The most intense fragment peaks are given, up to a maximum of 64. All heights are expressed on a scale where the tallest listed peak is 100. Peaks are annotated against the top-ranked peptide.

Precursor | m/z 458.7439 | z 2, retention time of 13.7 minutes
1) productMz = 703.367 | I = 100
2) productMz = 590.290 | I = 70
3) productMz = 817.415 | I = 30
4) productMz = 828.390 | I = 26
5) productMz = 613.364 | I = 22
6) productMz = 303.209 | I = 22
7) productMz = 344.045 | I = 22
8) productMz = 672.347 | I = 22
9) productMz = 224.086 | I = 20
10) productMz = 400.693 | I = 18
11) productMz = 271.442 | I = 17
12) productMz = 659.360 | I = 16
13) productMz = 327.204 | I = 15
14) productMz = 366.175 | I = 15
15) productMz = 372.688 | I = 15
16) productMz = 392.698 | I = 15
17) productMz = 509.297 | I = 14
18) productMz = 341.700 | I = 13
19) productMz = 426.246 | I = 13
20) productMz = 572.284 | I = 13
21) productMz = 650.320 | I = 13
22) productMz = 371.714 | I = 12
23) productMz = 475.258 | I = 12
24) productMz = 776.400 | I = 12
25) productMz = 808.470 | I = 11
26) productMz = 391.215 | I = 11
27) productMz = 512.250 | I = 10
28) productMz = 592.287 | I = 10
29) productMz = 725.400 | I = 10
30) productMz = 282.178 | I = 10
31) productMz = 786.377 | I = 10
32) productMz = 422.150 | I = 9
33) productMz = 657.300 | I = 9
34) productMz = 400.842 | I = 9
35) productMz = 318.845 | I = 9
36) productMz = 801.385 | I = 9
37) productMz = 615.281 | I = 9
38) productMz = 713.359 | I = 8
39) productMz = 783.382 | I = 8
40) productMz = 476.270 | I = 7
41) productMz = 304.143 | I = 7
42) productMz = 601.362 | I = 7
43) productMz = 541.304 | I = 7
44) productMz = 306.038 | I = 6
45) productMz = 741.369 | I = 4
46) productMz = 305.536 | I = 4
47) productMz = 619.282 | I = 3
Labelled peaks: 303.21 (y2); 475.26 (y4); 590.29 (y5); 703.37 (y6); 817.42 (y7); 327.20 (b3); 572.28 (y5-H2O); 400.69 (y7-NH3^2+)
Sequences that fit:
1. VNIDGDKR | 0.98
Mods: none
Elemental formula: C37H65N13O14
Calculated monoisotopic mass: 915.4774 Da
Precursor error: -4.5 ppm
Cleavages seen: 5 of 7
Source protein: TonB-dependent outer membrane receptor (CCNA_02106, A0A0H3C874)
Protein positions: 192-199
Protein's organism: Caulobacter vibrioides
Order not shown by the fragments: G5-D6, K7-R8

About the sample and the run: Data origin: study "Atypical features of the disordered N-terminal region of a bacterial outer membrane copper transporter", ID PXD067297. The sample analysed here came from Caulobacter vibrioides NA1000. Experimental condition: strain: NA1000; medium: PYE. Cleaved with trypsin. Data acquired on timsTOF Pro.